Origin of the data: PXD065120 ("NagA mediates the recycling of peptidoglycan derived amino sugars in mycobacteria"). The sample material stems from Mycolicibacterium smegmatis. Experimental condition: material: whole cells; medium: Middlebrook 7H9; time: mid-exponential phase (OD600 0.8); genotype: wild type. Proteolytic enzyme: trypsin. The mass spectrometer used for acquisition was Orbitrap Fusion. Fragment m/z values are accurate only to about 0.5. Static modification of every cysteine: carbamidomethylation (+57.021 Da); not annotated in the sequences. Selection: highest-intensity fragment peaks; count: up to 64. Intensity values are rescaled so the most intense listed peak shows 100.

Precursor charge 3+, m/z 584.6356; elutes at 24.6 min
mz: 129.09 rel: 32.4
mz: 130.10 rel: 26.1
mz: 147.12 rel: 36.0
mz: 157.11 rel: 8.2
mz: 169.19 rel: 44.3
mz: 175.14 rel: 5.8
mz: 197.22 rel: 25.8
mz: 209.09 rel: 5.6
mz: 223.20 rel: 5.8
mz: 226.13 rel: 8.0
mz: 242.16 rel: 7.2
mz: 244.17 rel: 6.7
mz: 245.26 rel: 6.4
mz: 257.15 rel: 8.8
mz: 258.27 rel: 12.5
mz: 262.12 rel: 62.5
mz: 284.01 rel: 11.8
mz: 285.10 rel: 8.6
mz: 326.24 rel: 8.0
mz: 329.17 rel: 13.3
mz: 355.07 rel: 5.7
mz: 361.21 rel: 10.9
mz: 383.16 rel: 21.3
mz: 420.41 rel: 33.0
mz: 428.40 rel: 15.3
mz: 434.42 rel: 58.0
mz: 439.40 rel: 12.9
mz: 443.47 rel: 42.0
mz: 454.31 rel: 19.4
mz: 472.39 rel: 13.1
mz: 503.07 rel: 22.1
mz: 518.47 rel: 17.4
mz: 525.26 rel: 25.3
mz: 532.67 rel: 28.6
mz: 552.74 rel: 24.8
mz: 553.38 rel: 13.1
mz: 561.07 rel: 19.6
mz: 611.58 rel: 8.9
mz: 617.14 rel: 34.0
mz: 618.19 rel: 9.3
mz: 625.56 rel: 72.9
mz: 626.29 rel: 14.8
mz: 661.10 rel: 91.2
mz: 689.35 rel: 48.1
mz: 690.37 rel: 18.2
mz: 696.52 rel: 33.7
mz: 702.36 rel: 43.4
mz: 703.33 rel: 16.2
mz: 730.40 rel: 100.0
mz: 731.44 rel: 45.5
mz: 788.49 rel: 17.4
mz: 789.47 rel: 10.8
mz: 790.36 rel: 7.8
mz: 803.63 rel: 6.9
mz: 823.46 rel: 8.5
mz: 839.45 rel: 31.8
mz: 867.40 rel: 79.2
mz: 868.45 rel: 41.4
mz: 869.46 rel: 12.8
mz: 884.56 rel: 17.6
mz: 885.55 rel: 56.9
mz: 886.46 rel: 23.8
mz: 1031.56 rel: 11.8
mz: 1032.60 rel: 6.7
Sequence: RTEETLHPVGEAAVDK
Reliability: very high
Modifications: none; Calculated monoisotopic mass: 1750.8850 Da; Bond coverage: 11 of 15; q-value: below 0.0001; Protein match: Propionyl-CoA carboxylase beta chain (MSMEG_1813, A0QTE7); Residues: 28-43; Observed mass: 1750.885 Da; Order not fixed by the main ion series: R1-T2, E3-L6
Labelled peaks: 129.09 a1 or y1-H2O, 147.12 y1, 244.17 y2-H2O, 258.27 b2, 262.12 y2, 361.21 y3, 434.42 b7^2 or y9-H2O^2, 443.47 y9^2, 532.67 y15^3 or b9^2, 561.07 b10^2, 625.56 b11^2, 661.10 b12^2, 689.35 y7, 690.37 y7 M+1, 696.52 b13^2, 730.40 b6, 731.44 b6 M+1, 788.49 y8, 789.47 y8 M+1, 803.63 b15^2, 867.40 b7, 868.45 b7 M+1, 885.55 y9, 886.46 y9 M+1